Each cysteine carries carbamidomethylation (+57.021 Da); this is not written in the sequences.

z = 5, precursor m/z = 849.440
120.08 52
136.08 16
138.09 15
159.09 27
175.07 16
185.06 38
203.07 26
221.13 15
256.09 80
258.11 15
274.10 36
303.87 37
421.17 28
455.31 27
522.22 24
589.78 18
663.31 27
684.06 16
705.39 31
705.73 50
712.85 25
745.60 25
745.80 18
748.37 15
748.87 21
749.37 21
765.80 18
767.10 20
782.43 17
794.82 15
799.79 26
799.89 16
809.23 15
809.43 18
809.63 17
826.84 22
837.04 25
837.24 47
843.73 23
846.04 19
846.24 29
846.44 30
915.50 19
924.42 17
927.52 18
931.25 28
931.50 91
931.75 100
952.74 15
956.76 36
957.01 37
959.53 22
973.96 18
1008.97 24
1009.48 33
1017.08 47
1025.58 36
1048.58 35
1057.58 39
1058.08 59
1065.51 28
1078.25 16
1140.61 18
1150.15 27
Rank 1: DSAFTPAHWWLYSHFVALPVGWGM(+15.99)VAIYDRRVPILR
Assignment confidence: 0.90
Modifications: oxidation on M24; Chemical formula: C203H292N52O47S; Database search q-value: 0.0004; Protein's organism: Nitrososphaera viennensis; Measured neutral mass: 4242.164 Da
Peak identities:
y7++: 455.31
y7+++: 303.87
y16++: 959.53
y18++: 1057.58
y18+++: 705.39
y21+++: 799.79
y33^5: 794.82
b2: 203.07
b3: 274.10
b4: 421.17
b5: 522.22
b17++: 1008.97
b18++: 1065.51
y18-CH4SO++: 1025.58
y18-H2O++: 1048.58
b2-H2O: 185.06
b3-H2O: 256.09
a2: 175.07
precursor-NH3^5: 846.04
immonium F: 120.08
immonium Y: 136.08
immonium W: 159.09
y18+++ iso1: 705.73
precursor-NH3^5 iso1: 846.24
precursor-NH3^5 iso2: 846.44
b17++ iso1: 1009.48
y18++ iso1: 1058.08

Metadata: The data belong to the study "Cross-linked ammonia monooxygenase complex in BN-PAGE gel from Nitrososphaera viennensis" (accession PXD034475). The sample was sourced from Nitrososphaera viennensis EN76. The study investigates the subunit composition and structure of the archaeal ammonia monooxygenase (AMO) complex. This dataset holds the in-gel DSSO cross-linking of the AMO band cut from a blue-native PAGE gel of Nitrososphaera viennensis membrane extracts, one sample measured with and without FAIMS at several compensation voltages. Sample details: strain: EN76; material: membrane protein complex (ammonia monooxygenase band); treatment: DSSO cross-linking; medium: freshwater medium with ammonium chloride and pyruvate, continuous culture; extract: DDM membrane extract, BN-PAGE band 7. Digestion protease: trypsin. The fragmentation method was HCD, and the measurements were made on Q Exactive HF.